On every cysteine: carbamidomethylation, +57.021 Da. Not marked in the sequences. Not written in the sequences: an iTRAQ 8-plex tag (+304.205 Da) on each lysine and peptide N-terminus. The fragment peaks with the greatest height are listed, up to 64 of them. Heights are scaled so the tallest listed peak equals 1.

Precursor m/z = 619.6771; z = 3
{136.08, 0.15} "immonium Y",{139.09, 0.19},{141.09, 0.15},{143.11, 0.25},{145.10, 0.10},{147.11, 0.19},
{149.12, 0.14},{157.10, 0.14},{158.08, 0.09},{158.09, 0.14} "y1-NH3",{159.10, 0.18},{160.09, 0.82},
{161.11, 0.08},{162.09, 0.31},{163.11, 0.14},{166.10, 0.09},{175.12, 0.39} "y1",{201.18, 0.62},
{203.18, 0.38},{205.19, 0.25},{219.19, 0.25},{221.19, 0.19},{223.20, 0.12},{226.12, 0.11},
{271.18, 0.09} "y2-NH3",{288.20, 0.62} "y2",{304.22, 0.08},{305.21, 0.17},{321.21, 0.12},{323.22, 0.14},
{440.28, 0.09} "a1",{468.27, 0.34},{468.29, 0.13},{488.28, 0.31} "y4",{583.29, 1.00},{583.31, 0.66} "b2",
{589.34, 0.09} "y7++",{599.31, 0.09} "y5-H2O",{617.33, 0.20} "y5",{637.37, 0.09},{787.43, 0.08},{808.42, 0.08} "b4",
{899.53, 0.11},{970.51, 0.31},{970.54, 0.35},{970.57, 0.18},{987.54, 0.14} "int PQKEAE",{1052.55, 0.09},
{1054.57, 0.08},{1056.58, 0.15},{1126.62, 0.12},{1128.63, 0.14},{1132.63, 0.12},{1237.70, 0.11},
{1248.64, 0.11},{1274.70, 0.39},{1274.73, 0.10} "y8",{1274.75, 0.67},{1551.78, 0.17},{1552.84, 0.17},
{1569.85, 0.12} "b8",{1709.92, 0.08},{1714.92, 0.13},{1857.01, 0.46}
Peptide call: YDPQKEAELR [very strong, 99%]
Chemical formula: C68[13C]14H133N21[15N]2O25; Precursor error: -8.5 ppm; Protein: Calponin-2 (Cnn2, Q08093); Measured neutral mass: 1856.009 Da

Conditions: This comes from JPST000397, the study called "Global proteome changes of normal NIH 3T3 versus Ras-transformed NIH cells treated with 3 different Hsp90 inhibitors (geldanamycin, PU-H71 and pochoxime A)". Sample from Mus musculus. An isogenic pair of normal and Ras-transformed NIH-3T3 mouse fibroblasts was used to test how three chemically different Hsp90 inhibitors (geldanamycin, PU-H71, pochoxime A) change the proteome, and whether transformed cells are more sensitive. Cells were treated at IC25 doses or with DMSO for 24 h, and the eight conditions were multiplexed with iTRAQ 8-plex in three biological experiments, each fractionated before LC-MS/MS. Conditions of this sample: material: cultured fibroblast cells; time: 24 h treatment; medium: DMEM with 10% fetal bovine serum; mixed in run: normal NIH-3T3 and Ras-transformed NIH-3T3 cells treated with vehicle (DMSO), geldanamycin, PU-H71 or pochoxime A. Enzyme used for proteolysis: trypsin. The instrument used was TripleTOF 5600.